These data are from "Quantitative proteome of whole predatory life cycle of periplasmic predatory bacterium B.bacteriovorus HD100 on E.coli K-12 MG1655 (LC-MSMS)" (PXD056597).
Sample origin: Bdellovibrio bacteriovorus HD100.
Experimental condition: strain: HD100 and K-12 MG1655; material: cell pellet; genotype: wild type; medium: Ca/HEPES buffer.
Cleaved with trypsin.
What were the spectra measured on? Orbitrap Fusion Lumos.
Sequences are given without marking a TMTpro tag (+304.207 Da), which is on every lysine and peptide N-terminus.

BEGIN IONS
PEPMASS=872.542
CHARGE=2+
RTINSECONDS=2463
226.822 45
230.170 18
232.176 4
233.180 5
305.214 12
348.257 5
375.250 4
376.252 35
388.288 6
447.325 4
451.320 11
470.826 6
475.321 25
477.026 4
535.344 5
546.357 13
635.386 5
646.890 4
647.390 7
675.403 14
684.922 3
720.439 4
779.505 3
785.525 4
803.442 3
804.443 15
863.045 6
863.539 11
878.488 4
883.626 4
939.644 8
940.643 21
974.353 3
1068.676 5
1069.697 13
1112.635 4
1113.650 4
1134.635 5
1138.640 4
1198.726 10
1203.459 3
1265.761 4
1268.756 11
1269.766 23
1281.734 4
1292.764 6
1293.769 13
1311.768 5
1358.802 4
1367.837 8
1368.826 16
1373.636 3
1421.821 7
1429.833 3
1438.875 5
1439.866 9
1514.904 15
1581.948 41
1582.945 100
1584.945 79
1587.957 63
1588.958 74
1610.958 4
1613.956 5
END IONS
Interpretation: AVAEEGKK (confidence 0.99)
Molecular formula: C59[13C]21H137N13[15N]6O22
Monoisotopic mass: 1743.0712 Da
Explained intensity: 29%
Cleavages seen: 7 of 7
Precursor neutral mass: 1743.069 Da
Order not shown by the fragments: none
Matched peaks:
* 376.252 = b1
* 475.321 = b2
* 1269.766 = y6
* 940.643 = y3
* 1368.826 = y7
* 804.443 = b5
* 675.403 = b4
* 546.357 = b3
* 1293.769 = b7
* 305.214 = whole tag
* 863.539 = precursor-H2O++
* 451.320 = y1
* 1198.726 = y5
* 647.390 = b7++
* 348.257 = a1
* 535.344 = y4++
* 635.386 = y6++
* 447.325 = a2
* 883.626 = y2
* 684.922 = y7++